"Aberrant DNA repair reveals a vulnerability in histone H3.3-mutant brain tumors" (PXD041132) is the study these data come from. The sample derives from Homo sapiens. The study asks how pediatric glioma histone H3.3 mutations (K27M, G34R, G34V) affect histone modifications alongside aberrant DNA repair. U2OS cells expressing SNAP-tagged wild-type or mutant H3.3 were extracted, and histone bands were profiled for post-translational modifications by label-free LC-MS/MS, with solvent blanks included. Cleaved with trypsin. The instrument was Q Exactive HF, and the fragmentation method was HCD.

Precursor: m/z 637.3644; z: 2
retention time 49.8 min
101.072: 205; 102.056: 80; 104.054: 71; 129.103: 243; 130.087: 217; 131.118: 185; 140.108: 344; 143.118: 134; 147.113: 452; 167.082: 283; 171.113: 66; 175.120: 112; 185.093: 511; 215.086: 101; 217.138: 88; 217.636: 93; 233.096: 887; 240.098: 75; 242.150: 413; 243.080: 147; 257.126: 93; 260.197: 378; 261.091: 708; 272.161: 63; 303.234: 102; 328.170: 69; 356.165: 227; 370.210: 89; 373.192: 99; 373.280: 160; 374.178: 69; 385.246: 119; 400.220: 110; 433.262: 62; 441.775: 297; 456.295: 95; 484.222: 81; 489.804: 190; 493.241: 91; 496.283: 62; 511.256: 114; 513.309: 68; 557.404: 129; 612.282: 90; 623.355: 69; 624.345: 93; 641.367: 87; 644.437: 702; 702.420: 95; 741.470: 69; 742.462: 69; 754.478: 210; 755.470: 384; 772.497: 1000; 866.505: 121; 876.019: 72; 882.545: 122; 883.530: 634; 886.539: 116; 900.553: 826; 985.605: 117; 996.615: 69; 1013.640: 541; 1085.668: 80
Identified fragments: 101.072 -> Imm-Q, 102.056 -> a1, 104.054 -> Imm-M, 129.103 -> y1-H2O, 130.087 -> y1-NH3, 147.113 -> y1, 233.096 -> a2, 242.150 -> LQ internal, 243.080 -> b2-H2O, 257.126 -> QQ internal, 260.197 -> y2, 261.091 -> b2, 272.161 -> SK[Propionyl] internal, 356.165 -> b3-H2O, 370.210 -> LQQ internal, 373.192 -> MLQ internal, 373.280 -> y3, 374.178 -> b3, 385.246 -> SK[Propionyl]I internal, 400.220 -> QSK[Propionyl] internal, 441.775 -> y7-H2O++, 484.222 -> b4-H2O, 557.404 -> y4, 612.282 -> b5-H2O, 644.437 -> y5, 754.478 -> y6-H2O, 755.470 -> y6-NH3, 772.497 -> y6, 882.545 -> y7-H2O, 883.530 -> y7-NH3, 900.553 -> y7, 996.615 -> y8-NH3, 1013.640 -> y8
Suggested sequence: EMLQQSK[Propionyl]ILK
Estimated confidence: 0.90
Modifications: propionylation on K7
Precursor error: +2.4 ppm
Share of listed intensity explained: 72%
Order not shown by the fragments: E1-M2